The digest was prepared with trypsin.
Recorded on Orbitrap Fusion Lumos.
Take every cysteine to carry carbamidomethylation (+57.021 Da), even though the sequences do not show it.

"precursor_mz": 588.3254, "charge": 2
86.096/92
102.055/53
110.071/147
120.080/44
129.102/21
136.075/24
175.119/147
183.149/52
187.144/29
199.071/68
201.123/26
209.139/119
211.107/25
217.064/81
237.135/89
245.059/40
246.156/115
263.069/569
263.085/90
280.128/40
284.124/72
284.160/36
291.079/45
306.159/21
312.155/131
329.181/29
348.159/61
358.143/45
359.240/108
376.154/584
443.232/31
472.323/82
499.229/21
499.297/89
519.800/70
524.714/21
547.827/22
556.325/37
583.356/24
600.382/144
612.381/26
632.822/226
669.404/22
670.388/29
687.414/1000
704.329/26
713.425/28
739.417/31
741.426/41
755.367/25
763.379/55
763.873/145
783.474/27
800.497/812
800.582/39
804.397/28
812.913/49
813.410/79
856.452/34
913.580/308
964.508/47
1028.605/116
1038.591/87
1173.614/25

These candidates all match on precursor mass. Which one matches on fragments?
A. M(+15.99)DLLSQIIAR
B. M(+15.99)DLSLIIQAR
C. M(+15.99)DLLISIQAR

A

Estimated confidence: confident, 99%
Assignments: 687.414 -> y6, 800.497 -> y7, 376.154 -> b3, 263.069 -> b2, 913.580 -> y8, 175.119 -> y1, 600.382 -> y5, 312.155 -> b3-CH4SO, 1028.605 -> y9, 246.156 -> y2, 359.240 -> y3, 86.096 -> immonium L/I, 472.323 -> y4, 199.071 -> b2-CH4SO, 348.159 -> a3, 358.143 -> b3-H2O, 245.059 -> b2-H2O, 556.325 -> p-CH4SO 2+, 329.181 -> int(LSQ), 670.388 -> y6-NH3, 783.474 -> y7-NH3, 704.329 -> b6, 201.123 -> int(LS), 583.356 -> y5-NH3, 669.404 -> y6-H2O